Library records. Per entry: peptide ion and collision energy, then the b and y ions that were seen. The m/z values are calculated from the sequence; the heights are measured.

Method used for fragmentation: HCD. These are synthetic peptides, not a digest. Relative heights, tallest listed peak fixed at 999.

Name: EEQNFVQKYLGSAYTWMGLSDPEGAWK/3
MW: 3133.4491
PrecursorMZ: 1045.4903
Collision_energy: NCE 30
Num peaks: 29
147.113 100 y1
259.092 10 b2
333.192 210 y2
387.151 20 b3
404.229 30 y3
461.251 150 y4
501.194 20 b4
590.293 20 y5
640.320 30 b10^2
648.262 110 b5
668.830 20 b11^2
687.346 999 y6
712.346 20 b12^2
747.331 80 b6
802.373 220 y7
875.389 60 b7
879.920 40 b15^2
889.405 340 y8
1002.489 150 y9
1003.484 80 b8
1059.510 759 y10
1166.548 80 b9
1190.551 260 y11
1279.632 100 b10
1336.653 50 b11
1376.630 160 y12
1423.685 20 b12
1477.678 60 y13
1494.722 40 b13

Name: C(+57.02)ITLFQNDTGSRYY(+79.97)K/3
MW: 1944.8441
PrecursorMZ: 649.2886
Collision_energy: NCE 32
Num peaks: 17
147.113 110 y1
274.122 310 b2
375.170 250 b3
390.142 80 y2
477.708 120 y7^2
553.206 80 y3
592.243 100 y9^2
656.272 90 y10^2
729.806 999 y11^2
786.348 320 y12^2
836.872 879 y13^2
853.360 150 y6
893.414 90 y14^2
954.408 250 y7
1069.435 100 y8
1183.478 270 y9
1458.605 90 y11

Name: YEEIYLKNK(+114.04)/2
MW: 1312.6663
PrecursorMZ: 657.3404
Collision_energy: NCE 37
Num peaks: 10
261.156 320 y1
293.113 999 b2
422.156 390 b3
503.294 639 y3
535.240 60 b4
616.378 390 y4
779.441 519 y5
892.525 150 y6
1021.568 150 y7
1150.610 40 y8

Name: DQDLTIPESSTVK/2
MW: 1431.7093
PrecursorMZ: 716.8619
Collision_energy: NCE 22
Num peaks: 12
244.093 140 b2
359.120 250 b3
472.204 160 b4
573.251 130 b5
650.336 30 y6
686.336 140 b6
747.388 999 y7
860.472 250 y8
961.520 400 y9
1074.604 90 y10
1187.543 50 b11
1189.631 170 y11